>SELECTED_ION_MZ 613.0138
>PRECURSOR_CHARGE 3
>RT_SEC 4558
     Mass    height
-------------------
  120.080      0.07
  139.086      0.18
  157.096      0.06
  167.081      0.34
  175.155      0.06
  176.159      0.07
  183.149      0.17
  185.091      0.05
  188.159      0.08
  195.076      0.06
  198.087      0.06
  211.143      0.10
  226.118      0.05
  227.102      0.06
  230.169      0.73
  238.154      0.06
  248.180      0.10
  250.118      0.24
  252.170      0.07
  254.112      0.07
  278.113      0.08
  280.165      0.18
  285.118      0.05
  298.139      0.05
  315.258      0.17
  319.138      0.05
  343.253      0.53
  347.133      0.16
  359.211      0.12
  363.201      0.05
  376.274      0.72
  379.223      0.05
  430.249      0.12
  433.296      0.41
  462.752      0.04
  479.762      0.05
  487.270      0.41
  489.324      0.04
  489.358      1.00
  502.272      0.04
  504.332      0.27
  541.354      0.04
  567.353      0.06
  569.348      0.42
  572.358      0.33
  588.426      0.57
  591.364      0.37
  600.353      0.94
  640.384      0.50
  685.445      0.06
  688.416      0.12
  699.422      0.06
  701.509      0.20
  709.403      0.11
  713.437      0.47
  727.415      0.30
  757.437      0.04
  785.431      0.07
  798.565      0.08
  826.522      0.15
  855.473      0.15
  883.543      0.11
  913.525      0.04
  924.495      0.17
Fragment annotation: 376.274 (y1 +K[TMT6plex]) | 433.296 (y2 +G) | 504.332 (y3 +A) | 591.364 (y4 +S) | 688.416 (y5 +P) | 359.211 (b1 +[TMT6plex]-E) | 430.249 (b2 +A) | 487.270 (b3 +G) | 600.353 (b4 +L) | 713.437 (b5 +I) | 826.522 (b6 +L) | 883.543 (b7 +G) | 757.437 (y6-98) | 379.223 (y6-98^2) | 913.525 (y8-98) | 572.358 (a4) | 685.445 (a5) | 230.169 (tag ion)
Potential peptides:
1. [TMT6plex]-EAGLILGVS[Phospho]PSAGK[TMT6plex], 99%
Molecular formula: C73[13C]8H140N17[15N]2O26P
Precursor mass error: +1.7 ppm
Matched intensity: 43%
Bond coverage: 12 of 13
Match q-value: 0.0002
From protein: DnaJ homolog subfamily C member 15 (DNAJC15, Q9Y5T4)
Residues: 96-109
Organism: Homo sapiens

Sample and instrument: Species: Homo sapiens. Sample details: strain: KKU-213; material: biliary tract cancer cells; extract: IMAC phosphopeptide enrichment. The protein sample was treated with trypsin for digestion. Spectrometer: Q Exactive.